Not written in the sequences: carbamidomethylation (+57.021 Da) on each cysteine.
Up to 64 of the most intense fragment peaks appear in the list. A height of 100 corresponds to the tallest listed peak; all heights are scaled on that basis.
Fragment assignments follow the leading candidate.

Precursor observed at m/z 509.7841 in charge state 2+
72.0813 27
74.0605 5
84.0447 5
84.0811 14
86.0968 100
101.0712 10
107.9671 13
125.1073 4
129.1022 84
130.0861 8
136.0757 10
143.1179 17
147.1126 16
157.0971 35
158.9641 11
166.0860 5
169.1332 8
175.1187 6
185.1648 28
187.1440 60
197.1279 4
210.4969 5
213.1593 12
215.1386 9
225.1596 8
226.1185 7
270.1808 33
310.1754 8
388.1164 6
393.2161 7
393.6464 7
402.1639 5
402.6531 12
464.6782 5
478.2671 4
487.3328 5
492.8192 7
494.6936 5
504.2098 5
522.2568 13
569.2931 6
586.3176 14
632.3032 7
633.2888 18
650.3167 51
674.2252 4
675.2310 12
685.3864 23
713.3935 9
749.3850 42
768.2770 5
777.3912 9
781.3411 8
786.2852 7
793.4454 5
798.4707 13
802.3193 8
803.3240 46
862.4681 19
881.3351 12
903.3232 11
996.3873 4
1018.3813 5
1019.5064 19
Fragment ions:
  72.08 immonium V
  84.04 immonium E-H2O
  84.08 immonium K-NH3
  86.10 immonium L/I
  101.07 immonium Q
  129.10 a(2)
  130.09 y(1)-NH3
  147.11 y(1)
  157.10 b(2)
  185.16 int(VL-CO)
  213.16 int(VL)
  270.18 b(3)
  393.22 y(3)
  504.21 int(VQEM(+15.99))
  522.26 y(4)
  586.32 y(5)-CH4SO
  632.30 y(5)-H2O
  633.29 y(5)-NH3
  650.32 y(5)
  685.39 y(6)-CH4SO
  749.39 y(6)
  798.47 y(7)-CH4SO
  862.47 y(7)
Putative peptide: GVLVQEM(+15.99)VK
Est. probability: 99%
Not ruled out: none
Modified residues: oxidation on M7; Formula: C44H79N11O14S; Precursor error: +0.8 ppm; Share of listed intensity explained: 59%; Bond coverage: 6 of 8; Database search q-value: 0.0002; From protein: Acetyl-CoA synthetase (ADP-forming) (NVIE_024650, A0A060HJJ1); Protein positions: 576-584; Neutral mass: 1017.554 Da

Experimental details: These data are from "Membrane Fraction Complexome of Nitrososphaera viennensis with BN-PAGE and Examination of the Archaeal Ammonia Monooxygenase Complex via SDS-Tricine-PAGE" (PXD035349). The origin of the sample is Nitrososphaera viennensis EN76. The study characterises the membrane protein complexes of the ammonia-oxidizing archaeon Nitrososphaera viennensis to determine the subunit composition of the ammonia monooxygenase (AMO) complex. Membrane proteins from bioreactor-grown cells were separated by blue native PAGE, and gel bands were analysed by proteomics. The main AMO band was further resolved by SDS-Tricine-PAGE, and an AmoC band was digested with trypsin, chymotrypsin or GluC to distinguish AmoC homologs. Sample details: strain: EN76; material: membrane fraction; medium: freshwater medium with ammonium chloride and pyruvate; setting: continuous bioreactor culture; extract: n-dodecyl-beta-D-maltoside solubilised membrane proteins, gel bands. Peptides were produced with trypsin as the protease. Instrument for these spectra: Q Exactive HF. Charge deconvolution was applied to those fragments whose charge was readable.